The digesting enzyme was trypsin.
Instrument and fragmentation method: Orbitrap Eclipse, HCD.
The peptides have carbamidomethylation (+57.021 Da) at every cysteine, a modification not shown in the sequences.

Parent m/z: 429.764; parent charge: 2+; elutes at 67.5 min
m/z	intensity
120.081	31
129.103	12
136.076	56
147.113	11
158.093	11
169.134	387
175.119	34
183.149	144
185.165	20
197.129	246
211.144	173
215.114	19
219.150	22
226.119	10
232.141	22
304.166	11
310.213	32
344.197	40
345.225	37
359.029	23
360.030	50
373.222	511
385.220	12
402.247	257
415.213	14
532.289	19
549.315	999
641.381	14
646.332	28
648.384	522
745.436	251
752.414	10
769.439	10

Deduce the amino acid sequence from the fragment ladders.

The uncharged mass of the precursor at m/z 429.764 (2+) is 857.513 Da.

y ions: C-terminus first, starting mass water plus a proton (19.018):
y1 175.119: +156.101 = R
y2 232.141: +57.022 = G
y3 345.225: +113.084 = L/I
y4 402.247: +57.022 = G
y5 549.315: +147.068 = F
y6 648.384: +99.069 = V
y7 745.436: +97.052 = P
Gap from the last y ion to MH+: 113.08 = L/I

b fragments, read from the N-terminus, starting with one proton (1.007):
b2 211.144: +210.137 = tentatively L/I + P, order unknown
b3 310.213: +99.069 = V

The peptide comes out as LPVFGLGR, calculated mass 857.512 Da. The masses do not tell L from I, so that choice is not read from the ladders.

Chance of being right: 99%
Assignments:
y1: 175.12
y2: 232.14
y3: 345.23
y4: 402.25
y5: 549.32
y6: 648.38
y7: 745.44
y7^2: 373.22
b2: 211.14
b3: 310.21
y1-17: 158.09
y2-17: 215.11
y4-17: 385.22
y5-17: 532.29
a2: 183.15
internal PV-28: 169.13
internal PV: 197.13
internal VFG: 304.17
internal PVF: 344.20
imm F: 120.08